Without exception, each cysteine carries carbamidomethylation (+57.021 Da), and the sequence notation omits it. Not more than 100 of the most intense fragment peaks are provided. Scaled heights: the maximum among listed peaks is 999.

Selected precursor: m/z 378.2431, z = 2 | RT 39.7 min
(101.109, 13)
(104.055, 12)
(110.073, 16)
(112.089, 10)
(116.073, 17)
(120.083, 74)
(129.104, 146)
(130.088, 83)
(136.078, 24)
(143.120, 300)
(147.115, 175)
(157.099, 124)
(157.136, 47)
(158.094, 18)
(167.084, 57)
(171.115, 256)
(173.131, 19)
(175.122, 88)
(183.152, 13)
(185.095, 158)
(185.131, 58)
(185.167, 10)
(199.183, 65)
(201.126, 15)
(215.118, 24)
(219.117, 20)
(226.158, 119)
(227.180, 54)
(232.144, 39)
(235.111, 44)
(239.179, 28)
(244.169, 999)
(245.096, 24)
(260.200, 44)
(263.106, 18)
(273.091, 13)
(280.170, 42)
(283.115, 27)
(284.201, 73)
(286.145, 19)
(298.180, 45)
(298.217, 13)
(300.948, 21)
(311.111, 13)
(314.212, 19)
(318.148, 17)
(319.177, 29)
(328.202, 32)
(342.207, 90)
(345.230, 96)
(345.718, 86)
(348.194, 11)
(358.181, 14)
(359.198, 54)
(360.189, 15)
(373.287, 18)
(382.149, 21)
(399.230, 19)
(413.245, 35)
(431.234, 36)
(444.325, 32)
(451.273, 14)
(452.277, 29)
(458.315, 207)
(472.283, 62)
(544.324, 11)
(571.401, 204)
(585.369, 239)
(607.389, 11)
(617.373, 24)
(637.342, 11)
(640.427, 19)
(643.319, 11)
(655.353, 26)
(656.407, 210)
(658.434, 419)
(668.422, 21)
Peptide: VALLDPK
Estimated probability: 99%
Molecular formula: C35H62N8O10; Calculated mass: 754.4589 Da; Share of listed intensity explained: 55%; Backbone bonds with an ion: 6 of 6; Source protein: Large ribosomal subunit protein uL24 (rplX, A0A1D2JVC5); Location: 68-74; Cleavage: one end was not made by the enzyme; Order taken from the database: none
Fragment assignments: 244.169: y2; 143.120: a2; 171.115: b2; 585.369: y5; 656.407: y6; 147.115: y1; 129.104: y1-H2O; 226.158: y2-H2O; 342.207: internal LLD; 130.088: y1-NH3; 284.201: b3; 199.183: internal LL-CO; 472.283: y4; 185.131: internal AL; 359.198: y3; 227.180: internal LL; 157.136: internal AL-CO; 413.245: internal ALLD; 298.217: internal ALL; 101.109: immonium K

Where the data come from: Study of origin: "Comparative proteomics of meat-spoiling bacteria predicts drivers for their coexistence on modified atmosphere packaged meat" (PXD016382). Conditions of this sample: material: bacterial cells; medium: meat simulation medium; time: exponential growth phase. The sample was digested using trypsin. Instrument used: Q Exactive HF-X. Fragmentation used: HCD.